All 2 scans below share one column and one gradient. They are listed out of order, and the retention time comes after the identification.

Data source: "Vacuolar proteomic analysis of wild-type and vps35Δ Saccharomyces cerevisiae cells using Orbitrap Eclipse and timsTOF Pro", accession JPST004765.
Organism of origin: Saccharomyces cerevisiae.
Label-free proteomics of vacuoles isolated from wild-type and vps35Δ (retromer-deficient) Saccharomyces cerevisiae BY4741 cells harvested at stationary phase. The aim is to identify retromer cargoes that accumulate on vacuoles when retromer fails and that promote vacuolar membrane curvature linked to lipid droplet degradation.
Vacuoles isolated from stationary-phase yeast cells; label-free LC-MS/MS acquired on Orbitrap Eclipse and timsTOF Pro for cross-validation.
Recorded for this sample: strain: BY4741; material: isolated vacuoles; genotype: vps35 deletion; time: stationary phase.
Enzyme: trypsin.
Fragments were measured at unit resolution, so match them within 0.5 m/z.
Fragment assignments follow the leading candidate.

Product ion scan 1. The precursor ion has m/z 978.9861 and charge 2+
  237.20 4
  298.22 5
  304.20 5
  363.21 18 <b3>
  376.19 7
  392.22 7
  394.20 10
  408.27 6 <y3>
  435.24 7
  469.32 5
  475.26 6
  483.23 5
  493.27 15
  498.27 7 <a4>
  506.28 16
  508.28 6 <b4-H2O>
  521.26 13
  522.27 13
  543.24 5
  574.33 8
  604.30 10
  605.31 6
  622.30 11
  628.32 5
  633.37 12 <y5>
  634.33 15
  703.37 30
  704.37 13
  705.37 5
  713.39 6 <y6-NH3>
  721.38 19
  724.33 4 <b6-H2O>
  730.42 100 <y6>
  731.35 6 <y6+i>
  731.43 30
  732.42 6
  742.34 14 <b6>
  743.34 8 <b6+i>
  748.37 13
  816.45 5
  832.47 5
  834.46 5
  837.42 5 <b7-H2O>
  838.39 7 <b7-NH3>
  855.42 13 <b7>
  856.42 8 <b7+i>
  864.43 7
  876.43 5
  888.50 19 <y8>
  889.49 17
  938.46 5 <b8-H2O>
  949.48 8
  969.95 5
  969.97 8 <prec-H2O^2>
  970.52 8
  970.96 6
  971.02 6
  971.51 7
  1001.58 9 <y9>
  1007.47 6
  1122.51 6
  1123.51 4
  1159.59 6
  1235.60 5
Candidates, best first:
- AQYYTDITLGTPPQNFK (confidence 0.99)
RT (min): 18.1

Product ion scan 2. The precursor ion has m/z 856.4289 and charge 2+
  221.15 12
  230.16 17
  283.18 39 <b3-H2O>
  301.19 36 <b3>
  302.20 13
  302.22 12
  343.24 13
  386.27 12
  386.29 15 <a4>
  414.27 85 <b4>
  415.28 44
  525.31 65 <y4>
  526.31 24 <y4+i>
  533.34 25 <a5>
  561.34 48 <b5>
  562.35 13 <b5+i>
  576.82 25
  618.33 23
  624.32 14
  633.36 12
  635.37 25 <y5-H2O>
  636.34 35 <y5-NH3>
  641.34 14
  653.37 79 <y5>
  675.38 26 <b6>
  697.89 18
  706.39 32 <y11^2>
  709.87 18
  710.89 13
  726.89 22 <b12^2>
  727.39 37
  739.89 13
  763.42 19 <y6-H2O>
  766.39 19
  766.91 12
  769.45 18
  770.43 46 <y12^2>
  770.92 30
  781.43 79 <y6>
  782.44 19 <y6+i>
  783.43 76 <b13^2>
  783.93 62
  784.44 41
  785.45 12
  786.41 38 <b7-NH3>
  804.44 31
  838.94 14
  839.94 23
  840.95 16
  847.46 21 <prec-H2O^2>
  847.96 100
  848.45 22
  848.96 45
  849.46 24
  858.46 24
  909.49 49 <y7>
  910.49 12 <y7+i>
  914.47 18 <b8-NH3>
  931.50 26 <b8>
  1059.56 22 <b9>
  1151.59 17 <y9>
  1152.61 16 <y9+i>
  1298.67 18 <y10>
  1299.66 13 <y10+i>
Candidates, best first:
- ATQLFNQQQQHQLQ (confidence 0.99)
RT (min): 12.4